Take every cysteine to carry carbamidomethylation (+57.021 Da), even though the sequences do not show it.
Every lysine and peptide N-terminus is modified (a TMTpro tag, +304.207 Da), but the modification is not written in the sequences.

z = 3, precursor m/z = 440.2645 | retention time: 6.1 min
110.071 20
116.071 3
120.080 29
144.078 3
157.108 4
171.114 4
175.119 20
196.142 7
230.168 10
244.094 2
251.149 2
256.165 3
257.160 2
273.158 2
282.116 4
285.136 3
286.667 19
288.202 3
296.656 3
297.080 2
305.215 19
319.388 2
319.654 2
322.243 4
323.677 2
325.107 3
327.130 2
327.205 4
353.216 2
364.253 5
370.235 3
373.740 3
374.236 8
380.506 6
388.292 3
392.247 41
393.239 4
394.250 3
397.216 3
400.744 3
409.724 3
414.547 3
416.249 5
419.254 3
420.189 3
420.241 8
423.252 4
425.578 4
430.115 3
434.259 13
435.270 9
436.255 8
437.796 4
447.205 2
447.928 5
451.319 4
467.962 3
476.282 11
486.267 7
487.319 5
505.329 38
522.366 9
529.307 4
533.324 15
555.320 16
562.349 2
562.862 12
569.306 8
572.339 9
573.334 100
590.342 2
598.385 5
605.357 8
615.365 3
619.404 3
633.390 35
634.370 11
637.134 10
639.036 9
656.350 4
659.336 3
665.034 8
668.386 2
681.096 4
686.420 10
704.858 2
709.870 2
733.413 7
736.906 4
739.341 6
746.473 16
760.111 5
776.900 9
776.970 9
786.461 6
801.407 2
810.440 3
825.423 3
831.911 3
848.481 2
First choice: EVTLHFLR
Certainty: 99%
PTMs: only the fixed ones
Error: -1.0 ppm
Explained intensity: 27%
Bonds covered: 7 of 7
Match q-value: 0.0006
Protein match: Tyrosine-protein phosphatase non-receptor type 7 (PTPN7, P35236)
Protein positions: 69-76
Species: Homo sapiens
Observed mass: 1317.772 Da
Explained peaks: 110.071 imm(H) | 120.080 imm(F) | 157.108 y1-H2O | 175.119 y1 | 286.667 y4^2 | 288.202 y2 | 305.215 intact tag | 434.259 b1 | 435.270 y3 | 505.329 a2 | 533.324 b2 | 634.370 b3 | 668.386 y5-NH3 | 786.461 y6

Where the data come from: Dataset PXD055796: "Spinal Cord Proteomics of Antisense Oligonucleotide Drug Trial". The sample material stems from Homo sapiens. Experimental condition: run type: fraction series; material: spinal cord tissue; extract: high-pH reversed-phase peptide fraction; fraction: 05. The proteins underwent trypsin digestion. Note that the data were acquired on Orbitrap Astral with HCD fragmentation.